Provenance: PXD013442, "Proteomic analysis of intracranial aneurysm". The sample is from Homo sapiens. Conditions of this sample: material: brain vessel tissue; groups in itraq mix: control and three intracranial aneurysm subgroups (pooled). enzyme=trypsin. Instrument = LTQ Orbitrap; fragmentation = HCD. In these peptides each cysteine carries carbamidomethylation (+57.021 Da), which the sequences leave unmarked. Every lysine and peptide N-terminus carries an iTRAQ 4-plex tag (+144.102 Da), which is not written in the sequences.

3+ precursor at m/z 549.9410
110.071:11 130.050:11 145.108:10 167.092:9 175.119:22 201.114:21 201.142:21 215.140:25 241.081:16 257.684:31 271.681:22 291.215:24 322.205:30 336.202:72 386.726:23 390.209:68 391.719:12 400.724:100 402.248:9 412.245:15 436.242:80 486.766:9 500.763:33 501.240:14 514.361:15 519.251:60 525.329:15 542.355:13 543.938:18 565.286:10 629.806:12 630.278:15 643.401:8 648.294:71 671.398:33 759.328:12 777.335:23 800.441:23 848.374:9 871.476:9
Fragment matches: {"y1": 175.119, "y3": 390.209, "y4": 519.251, "y5": 648.294, "y6": 777.335, "y7": 848.374, "b2++": 215.140, "b3": 542.355, "b3++": 271.681, "b4": 671.398, "b4++": 336.202, "b5": 800.441, "b5++": 400.724, "b6": 871.476, "b6++": 436.242, "b7++": 500.763, "b8++": 565.286, "b9++": 629.806, "y4-H2O": 501.240, "y5-H2O": 630.278, "y6-H2O": 759.328, "b2-NH3": 412.245, "b3-NH3": 525.329, "b5-H2O++": 391.719, "a3": 514.361, "a4": 643.401, "precursor-H2O+++": 543.938, "intact tag": 145.108}
First choice: RQLEEAEEESQR
Confidence: 99%
Other possibilities: nothing close
PTMs: only the fixed ones | Formula: C63[13C]3H110N21[15N]O27 | Theoretical neutral mass: 1646.7982 Da | Precursor error: +1.8 ppm | Backbone bonds with an ion: 9 of 11 | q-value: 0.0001 | Precursor neutral mass: 1646.801 Da | Order taken from the database: R1-Q2, S10-Q11